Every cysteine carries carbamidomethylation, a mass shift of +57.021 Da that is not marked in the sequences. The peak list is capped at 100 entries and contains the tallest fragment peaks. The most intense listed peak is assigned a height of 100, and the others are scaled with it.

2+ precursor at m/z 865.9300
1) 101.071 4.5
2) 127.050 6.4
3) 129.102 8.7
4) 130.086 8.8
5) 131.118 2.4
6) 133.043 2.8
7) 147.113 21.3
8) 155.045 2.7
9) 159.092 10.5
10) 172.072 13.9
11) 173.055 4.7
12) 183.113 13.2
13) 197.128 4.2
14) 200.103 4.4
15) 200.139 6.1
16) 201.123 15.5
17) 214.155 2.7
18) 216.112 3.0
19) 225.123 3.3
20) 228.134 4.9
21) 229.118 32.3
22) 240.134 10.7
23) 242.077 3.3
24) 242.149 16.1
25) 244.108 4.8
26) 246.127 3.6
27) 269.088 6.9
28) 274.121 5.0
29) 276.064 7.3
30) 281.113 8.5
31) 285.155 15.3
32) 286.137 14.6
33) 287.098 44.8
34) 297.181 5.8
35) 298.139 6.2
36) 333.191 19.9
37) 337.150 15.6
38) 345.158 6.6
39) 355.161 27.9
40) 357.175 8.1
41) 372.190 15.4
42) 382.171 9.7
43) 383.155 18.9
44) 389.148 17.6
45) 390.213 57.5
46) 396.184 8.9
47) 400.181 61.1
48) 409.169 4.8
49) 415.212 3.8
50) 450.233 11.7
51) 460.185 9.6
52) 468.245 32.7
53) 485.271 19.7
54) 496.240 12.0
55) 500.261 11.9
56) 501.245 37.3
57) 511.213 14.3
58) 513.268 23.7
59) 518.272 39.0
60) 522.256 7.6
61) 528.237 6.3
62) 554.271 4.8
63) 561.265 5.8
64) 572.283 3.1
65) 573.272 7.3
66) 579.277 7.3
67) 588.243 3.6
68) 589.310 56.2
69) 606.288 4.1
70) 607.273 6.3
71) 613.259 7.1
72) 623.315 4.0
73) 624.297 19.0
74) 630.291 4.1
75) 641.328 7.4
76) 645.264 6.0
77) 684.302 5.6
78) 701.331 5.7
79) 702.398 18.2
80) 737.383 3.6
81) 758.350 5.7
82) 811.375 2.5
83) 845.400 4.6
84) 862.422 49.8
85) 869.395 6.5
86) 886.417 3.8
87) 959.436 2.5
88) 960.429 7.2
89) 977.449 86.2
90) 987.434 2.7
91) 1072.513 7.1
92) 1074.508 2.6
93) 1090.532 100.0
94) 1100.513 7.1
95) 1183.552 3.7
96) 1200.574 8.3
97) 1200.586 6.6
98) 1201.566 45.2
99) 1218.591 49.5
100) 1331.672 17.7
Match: LDGNLQLDCLAQGWK
Assignment confidence: 0.99
Alternatives: n/a
Modifications: only the fixed ones
Monoisotopic mass: 1729.8458 Da
Backbone bonds with an ion: 13 of 14
Precursor neutral mass: 1729.845 Da
Residues the ladder does not order: L1-D2
What each peak is:
  101.071 imm. Q
  129.102 y1-H2O
  130.086 y1-NH3
  133.043 imm. C(cam)
  147.113 y1
  159.092 imm. W
  172.072 int. GN
  173.055 int. DG
  200.103 int. AQ
  200.139 int. NL-CO
  201.123 a2
  214.155 int. LQ-CO
  216.112 int. GW-CO
  228.134 int. NL
  229.118 b2
  242.149 int. LQ
  244.108 int. GW
  246.127 int. CL-CO
  274.121 int. CL
  276.064 int. DC
  285.155 int. GNL
  286.137 b3
  287.098 int. DGN
  333.191 y2
  345.158 int. CLA
  357.175 int. QLD
  372.190 a4
  382.171 b4-H2O
  383.155 b4-NH3
  389.148 int. LDC
  390.213 y3
  400.181 b4
  460.185 int. DCLA
  485.271 a5
  496.240 b5-NH3
  500.261 y4-H2O
  501.245 y4-NH3
  513.268 b5
  518.272 y4
  572.283 y5-NH3
  589.310 y5
  623.315 b6-H2O
  624.297 b6-NH3
  641.328 b6
  702.398 y6
  737.383 b7-NH3
  845.400 y7-NH3
  862.422 y7
  959.436 y8-H2O
  960.429 y8-NH3
  977.449 y8
  1072.513 y9-H2O
  1090.532 y9
  1200.586 y10-H2O
  1201.566 y10-NH3
  1218.591 y10
  1331.672 y11

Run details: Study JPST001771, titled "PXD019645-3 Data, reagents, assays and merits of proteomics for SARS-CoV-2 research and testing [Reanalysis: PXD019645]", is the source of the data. Sample details: material: cells. Enzyme used for proteolysis: trypsin. The measurements were made on Orbitrap Fusion Lumos.